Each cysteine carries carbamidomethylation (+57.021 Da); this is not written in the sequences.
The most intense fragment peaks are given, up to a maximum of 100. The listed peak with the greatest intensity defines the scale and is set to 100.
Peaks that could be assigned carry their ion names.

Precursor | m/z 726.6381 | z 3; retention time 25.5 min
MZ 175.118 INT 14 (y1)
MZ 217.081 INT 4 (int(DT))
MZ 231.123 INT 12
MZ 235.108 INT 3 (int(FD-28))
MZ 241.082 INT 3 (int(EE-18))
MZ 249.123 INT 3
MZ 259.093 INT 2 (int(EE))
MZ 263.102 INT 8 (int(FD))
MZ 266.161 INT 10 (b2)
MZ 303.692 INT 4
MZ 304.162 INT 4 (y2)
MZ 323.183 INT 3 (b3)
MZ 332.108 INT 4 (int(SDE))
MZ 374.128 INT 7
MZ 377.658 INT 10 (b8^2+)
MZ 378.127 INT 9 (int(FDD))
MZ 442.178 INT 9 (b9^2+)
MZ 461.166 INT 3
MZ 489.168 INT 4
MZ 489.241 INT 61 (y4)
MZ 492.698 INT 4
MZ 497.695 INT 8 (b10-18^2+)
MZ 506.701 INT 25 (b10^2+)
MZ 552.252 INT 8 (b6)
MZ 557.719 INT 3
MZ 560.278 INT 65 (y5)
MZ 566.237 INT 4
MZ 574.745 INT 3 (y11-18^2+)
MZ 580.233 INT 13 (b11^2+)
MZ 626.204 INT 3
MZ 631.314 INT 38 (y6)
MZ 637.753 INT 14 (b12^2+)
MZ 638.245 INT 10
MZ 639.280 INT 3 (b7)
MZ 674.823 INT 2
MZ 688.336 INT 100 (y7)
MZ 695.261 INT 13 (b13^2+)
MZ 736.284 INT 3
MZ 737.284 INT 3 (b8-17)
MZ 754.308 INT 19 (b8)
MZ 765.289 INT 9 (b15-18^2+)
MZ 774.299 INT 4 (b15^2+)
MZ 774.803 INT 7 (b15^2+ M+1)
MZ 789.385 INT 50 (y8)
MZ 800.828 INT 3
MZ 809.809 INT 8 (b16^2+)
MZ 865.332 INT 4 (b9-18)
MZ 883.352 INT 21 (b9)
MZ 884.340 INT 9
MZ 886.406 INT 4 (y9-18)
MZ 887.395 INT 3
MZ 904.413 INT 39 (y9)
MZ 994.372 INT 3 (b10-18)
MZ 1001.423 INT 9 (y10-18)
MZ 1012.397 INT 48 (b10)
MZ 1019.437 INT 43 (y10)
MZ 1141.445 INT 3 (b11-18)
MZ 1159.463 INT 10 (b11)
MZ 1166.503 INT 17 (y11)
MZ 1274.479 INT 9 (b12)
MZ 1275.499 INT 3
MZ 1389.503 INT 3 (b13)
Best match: KHGGGDSDEEFDDTGAAGQER [99%]
Modifications: none
Elemental formula: C86H128N28O39
Calculated monoisotopic mass: 2176.8893 Da
Precursor error: +1.4 ppm
Explained intensity: 90%
Bond coverage: 16 of 20
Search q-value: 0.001
From protein: Prokaryotic ubiquitin-like protein Pup (pup, A0A9R0NZC8)
Position in protein: 8-28
Protein's organism: Amycolatopsis mediterranei
Neutral mass: 2176.892 Da
Cleavage: one end was not made by the enzyme
Stretches of unproven order: K1-H2, G4-D6, G18-Q19

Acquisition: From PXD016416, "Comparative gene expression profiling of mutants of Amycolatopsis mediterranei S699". The specimen is from Amycolatopsis mediterranei S699. Recorded for this sample: material: cells. Proteolysis was carried out with trypsin. The data come from Q Exactive.